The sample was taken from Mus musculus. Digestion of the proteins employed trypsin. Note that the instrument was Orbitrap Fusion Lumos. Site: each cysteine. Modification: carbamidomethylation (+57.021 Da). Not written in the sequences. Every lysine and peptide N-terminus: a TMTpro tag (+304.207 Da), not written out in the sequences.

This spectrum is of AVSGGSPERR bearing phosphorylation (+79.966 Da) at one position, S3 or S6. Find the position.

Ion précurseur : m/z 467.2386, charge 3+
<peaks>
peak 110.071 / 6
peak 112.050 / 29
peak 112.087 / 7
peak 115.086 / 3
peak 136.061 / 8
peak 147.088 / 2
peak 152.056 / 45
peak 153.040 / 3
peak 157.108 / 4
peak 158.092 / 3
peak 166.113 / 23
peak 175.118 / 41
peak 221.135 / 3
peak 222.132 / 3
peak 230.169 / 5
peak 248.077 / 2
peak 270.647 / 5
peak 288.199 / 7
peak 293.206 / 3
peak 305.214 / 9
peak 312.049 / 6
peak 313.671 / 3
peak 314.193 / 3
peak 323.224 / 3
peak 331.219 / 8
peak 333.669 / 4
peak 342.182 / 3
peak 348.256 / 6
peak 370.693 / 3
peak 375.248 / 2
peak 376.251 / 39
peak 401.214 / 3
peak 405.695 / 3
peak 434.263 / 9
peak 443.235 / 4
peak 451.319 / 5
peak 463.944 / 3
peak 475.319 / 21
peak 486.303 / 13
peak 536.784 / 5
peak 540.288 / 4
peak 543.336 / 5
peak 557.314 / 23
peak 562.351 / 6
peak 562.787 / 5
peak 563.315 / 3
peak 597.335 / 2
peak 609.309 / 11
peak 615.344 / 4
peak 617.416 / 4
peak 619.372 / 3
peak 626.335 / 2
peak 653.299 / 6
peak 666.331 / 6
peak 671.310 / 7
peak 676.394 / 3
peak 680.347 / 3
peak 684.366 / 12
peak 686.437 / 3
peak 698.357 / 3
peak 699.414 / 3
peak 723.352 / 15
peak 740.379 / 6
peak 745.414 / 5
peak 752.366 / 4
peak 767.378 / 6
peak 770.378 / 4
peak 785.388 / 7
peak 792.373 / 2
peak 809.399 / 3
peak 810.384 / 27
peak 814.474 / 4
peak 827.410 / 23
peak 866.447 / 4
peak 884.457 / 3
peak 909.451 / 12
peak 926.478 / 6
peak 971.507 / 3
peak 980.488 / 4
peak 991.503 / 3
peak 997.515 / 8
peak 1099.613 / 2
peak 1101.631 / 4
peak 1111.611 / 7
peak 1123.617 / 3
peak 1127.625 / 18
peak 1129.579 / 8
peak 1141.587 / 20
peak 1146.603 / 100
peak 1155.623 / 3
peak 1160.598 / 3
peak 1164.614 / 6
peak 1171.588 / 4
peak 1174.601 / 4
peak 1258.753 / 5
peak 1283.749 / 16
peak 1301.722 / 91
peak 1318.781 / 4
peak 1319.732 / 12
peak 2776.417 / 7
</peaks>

The observation of b3 at 562.351, b4 at 619.372 and b5 at 676.394 is consistent with S6 and inconsistent with S3. The modification resides on S6; written in full, AVSGGS[Phospho]PERR.

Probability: 99%
Ions assigned:
* 112.087 = R-17 immonium
* 157.108 = y1-18
* 158.092 = y1-17
* 166.113 = y2^2+
* 175.118 = y1
* 270.647 = y4-17^2+
* 305.214 = whole tag
* 313.671 = y5-98^2+
* 314.193 = y2-17
* 331.219 = y2
* 342.182 = y6-98^2+
* 348.256 = a1
* 370.693 = y7-98^2+
* 376.251 = b1
* 443.235 = y3-17
* 475.319 = b2
* 540.288 = y4-17
* 557.314 = y4
* 562.351 = b3
* 619.372 = b4
* 626.335 = y5-98
* 676.394 = b5
* 740.379 = y7-98
* 745.414 = b6-98
* 827.410 = y8-98
* 926.478 = y9-98
* 971.507 = b8-98